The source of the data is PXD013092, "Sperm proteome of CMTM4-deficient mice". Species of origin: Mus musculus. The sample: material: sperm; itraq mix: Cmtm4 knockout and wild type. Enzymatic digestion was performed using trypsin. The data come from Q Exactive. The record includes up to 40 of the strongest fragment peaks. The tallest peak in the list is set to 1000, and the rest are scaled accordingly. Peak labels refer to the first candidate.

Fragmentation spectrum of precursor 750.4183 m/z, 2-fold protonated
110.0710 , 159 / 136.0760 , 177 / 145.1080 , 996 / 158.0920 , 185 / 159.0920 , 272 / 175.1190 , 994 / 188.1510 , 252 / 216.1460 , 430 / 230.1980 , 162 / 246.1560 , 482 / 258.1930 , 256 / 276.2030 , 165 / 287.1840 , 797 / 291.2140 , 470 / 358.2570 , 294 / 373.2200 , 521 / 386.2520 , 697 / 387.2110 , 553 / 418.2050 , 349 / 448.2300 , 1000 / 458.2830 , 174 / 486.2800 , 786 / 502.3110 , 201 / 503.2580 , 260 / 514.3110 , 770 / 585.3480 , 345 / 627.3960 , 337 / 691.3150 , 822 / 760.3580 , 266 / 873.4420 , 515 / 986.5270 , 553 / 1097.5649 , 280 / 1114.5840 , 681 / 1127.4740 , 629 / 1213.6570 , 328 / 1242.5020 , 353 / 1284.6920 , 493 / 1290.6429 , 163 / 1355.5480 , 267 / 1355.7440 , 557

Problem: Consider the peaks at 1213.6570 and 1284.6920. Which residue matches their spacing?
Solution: The gap comes to 71.0350. The residue that fits is alanine (A), residue mass 71.0371.

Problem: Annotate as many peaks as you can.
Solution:
- 175.1190: y1+
- 246.1560: y2+
- 503.2580: y4+
- 760.3580: y6+
- 873.4420: y7+
- 986.5270: y8+
- 1114.5840: y9+
- 1213.6570: y10+
- 1284.6920: y11+
- 216.1460: b1+
- 287.1840: b2+
- 386.2520: b3+
- 514.3110: b4+
- 627.3960: b5+
- 158.0920: y1-NH3+
- 1097.5649: y9-NH3+
- 188.1510: a1+
- 358.2570: a3+
- 145.1080: intact tag

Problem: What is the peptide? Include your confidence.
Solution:
* [iTRAQ4plex]-AAVQLLQEQEAR	99%

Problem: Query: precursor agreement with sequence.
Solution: m/z calculated: 750.4185. Resulting error: -0.3 ppm.

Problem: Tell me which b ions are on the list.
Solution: b1, b2, b3, b4 and b5.

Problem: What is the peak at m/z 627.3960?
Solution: m/z 627.3960 represents b5+, namely the first 5 residues (AAVQL), charge 1+.

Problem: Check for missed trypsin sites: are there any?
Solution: No, none.